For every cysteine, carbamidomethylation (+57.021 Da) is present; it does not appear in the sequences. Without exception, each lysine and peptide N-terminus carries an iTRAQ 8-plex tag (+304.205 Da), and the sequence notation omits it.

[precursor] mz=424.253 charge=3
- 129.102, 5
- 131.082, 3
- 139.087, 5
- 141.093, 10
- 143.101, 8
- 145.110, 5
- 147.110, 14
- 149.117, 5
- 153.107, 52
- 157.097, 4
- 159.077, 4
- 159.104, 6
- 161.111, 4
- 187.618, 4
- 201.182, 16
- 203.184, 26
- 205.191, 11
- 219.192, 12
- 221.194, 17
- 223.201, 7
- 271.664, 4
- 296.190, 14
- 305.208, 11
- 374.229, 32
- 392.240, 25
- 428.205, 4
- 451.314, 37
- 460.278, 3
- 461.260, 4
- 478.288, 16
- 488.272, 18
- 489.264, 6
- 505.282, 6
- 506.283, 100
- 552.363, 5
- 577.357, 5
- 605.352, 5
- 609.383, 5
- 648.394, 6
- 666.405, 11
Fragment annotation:
129.10,VG-CO internal
131.08,GT-CO internal
157.10,VG internal
159.08,GT internal
296.19,y(3)-H2O++
392.24,b(1)+
451.31,y(1)+
478.29,a(2)+
488.27,b(2)-H2O+
506.28,b(2)+
552.36,y(2)+
577.36,a(3)+
605.35,b(3)+
609.38,y(3)+
648.39,y(4)-H2O+
666.41,y(4)+
Best match: SNVGGTK (99%)
PTMs: only the fixed ones
Chemical formula: C40[13C]14H95N15[15N]2O17
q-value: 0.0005
Peptide ends: one end was not made by the enzyme
Residues the ladder does not order: none

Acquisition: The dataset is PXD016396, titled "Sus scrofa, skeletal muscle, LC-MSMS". Species sampled: Sus scrofa domesticus. Experimental condition: run type: fraction series; strain: Duroc x Landrace x Large White crossbred; material: longissimus dorsi skeletal muscle; multiplexed diets: control (1.31% lysine), lysine deficiency (0.83% lysine), lysine rescue, pooled reference; fraction: 10. Proteolysis: trypsin. MS instrument: Orbitrap Fusion | fragmentation: HCD.